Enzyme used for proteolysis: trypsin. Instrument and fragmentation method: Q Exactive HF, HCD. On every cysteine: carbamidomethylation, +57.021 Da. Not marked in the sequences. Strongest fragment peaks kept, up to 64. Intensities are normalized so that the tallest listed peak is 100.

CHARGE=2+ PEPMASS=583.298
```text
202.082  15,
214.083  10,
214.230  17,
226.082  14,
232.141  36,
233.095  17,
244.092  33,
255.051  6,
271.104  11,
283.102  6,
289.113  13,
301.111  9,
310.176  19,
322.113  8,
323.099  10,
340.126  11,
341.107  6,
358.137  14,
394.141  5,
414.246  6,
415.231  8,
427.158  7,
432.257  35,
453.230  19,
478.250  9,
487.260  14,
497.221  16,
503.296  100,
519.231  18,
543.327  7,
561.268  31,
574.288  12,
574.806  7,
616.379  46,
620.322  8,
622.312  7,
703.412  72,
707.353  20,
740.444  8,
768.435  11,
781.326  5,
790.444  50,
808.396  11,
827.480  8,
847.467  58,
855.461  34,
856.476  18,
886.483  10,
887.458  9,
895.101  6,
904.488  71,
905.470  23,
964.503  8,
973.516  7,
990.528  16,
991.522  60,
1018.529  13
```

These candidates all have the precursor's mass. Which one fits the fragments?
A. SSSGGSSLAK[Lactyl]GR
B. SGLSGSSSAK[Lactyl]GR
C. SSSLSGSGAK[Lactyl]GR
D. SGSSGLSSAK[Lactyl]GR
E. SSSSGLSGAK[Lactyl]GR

A
Matched b and y ions: 9 for A, 3 for B, 6 for C, 5 for D and 6 for E.

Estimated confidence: 0.90
Labelled peaks: internal-SGG = 202.082; y2 = 232.141; b3-H2O = 244.092; internal-SSGG = 289.113; b4-H2O = 301.111; b5-H2O = 358.137; y3-H2O = 414.246; y3-NH3 = 415.231; y3 = 432.257; y10-H2O 2+ = 487.260; y4 = 503.296; p-H2O 2+ = 574.288; y5 = 616.379; y6 = 703.412; y7 = 790.444; y8 = 847.467; y9-H2O = 886.483; y9-NH3 = 887.458; y9 = 904.488; y10-H2O = 973.516; y10 = 991.522